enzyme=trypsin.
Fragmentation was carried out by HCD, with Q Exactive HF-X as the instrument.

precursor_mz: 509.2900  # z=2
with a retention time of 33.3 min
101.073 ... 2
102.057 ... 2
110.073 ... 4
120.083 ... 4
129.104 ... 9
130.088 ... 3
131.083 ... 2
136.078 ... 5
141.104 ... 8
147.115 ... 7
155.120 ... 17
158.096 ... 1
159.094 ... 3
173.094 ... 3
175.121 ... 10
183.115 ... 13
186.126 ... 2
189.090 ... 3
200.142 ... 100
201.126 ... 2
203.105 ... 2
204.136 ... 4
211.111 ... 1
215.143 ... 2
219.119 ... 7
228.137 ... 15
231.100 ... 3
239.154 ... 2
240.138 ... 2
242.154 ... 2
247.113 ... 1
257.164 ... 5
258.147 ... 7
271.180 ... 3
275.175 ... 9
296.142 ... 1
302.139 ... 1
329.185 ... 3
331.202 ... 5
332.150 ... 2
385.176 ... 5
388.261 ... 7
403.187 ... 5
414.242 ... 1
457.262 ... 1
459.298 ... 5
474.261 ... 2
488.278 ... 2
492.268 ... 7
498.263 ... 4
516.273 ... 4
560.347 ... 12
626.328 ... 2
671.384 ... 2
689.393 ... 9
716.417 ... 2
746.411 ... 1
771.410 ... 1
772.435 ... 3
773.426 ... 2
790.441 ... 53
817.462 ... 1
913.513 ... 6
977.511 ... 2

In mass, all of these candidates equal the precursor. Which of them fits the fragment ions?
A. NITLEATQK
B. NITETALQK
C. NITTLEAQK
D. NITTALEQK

B, sequence NITETALQK. How many b and y ions match? 6 for A, 9 for B, 6 for C and 6 for D.

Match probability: 0.99
Peak identities: immonium Q 101.073; immonium E 102.057; y_1-H2O 129.104; y_1-NH3 130.088; y_1 147.115; internal TA 173.094; a_2 200.142; internal TE-CO 203.105; b_2-NH3 211.111; internal IT 215.143; b_2 228.137; internal TE 231.100; internal LQ 242.154; y_2-H2O 257.164; y_2-NH3 258.147; y_2 275.175; internal ETA 302.139; b_3 329.185; internal TET 332.150; y_3 388.261; internal TETA 403.187; internal TALQ 414.242; y_4 459.298; y_5 560.347; y_6-H2O 671.384; y_6 689.393; y_7-H2O 772.435; y_7 790.441